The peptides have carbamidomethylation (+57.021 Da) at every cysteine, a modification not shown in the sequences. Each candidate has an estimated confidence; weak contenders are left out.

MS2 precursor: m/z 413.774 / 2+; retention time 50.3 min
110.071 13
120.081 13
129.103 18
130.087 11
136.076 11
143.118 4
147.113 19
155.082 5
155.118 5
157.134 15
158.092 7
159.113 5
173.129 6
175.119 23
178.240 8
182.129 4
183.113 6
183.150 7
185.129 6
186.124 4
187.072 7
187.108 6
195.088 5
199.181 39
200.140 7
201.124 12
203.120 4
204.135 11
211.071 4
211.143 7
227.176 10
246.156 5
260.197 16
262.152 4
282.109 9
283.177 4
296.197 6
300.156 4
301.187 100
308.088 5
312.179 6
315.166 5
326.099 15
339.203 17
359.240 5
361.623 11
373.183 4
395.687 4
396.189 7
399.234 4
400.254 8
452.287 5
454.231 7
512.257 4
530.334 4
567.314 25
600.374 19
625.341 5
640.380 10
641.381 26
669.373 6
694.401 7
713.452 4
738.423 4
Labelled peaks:
- 301.19: y3
- 199.18: a2
- 147.11: y1
- 600.37: y6
- 129.10: y1-H2O
- 130.09: y1-NH3
- 204.14: y2
- 227.18: b2
- 400.25: y4
- 296.20: b3-H2O
- 187.11: y2-NH3
- 186.12: y2-H2O
- 713.45: y7
- 283.18: y3-H2O
Assignment: LLSLVPGK
Chance of being right: 0.99
Modified residues: none | Cleavages seen: 6 of 7 | Order taken from the database: S3-L4

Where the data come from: This one is from Moorella thermoacetica ATCC 39073. Recorded for this sample: strain: ATCC 39073. The digest was prepared with trypsin. Acquisition details: instrument Orbitrap Fusion Lumos, fragmentation HCD.